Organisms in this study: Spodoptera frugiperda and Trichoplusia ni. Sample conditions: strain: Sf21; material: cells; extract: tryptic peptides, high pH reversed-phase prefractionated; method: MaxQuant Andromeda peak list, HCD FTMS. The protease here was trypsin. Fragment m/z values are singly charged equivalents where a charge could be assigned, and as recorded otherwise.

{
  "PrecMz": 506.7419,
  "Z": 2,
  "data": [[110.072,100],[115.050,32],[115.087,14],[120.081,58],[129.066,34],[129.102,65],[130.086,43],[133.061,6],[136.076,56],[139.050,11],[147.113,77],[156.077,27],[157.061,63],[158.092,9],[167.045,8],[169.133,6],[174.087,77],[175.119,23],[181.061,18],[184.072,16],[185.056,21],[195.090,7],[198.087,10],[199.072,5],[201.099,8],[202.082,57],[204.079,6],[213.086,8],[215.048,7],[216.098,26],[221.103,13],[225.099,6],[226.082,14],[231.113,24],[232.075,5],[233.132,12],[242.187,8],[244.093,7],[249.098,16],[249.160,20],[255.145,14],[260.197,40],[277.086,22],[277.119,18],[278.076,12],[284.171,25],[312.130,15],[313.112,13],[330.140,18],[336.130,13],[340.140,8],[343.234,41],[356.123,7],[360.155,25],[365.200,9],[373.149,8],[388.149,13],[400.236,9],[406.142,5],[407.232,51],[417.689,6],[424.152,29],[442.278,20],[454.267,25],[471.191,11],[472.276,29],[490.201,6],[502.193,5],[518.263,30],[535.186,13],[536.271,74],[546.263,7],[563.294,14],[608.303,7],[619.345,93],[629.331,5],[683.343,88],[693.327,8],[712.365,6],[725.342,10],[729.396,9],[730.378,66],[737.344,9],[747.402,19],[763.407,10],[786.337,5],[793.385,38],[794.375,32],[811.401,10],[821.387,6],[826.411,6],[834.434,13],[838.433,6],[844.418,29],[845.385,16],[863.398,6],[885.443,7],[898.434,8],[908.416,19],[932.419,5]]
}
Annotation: 147.11 y1 +K, 260.20 y2 +L, 407.23 y3 +M[Oxidation], 536.27 y4 +E, 683.34 y5 +F, 811.40 y6 +Q, 898.43 y7 +S, 202.08 b2 +NS, 330.14 b3 +Q, 129.10 y1-H2O, 130.09 y1-NH3, 242.19 y2-H2O, 343.23 y3-CH4SO, 472.28 y4-CH4SO, 518.26 y4-H2O, 619.35 y5-CH4SO, 747.40 y6-CH4SO, 793.39 y6-H2O, 794.38 y6-NH3, 834.43 y7-CH4SO, 184.07 b2-H2O, 185.06 b2-NH3, 312.13 b3-H2O, 313.11 b3-NH3, 174.09 a2, 406.14 int FEM[Oxidation]-H2O, 424.15 int FEM[Oxidation], 120.08 immonium F
Proposed peptides:
#1 NSQFEM[Oxidation]LK: 99%
Mods: oxidation on M6
Elemental formula: C43H69N11O15S
Calculated monoisotopic mass: 1011.4695 Da
Explained intensity: 49%
Cleavages seen: 7 of 7
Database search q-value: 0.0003
Residues whose order the peaks leave open: none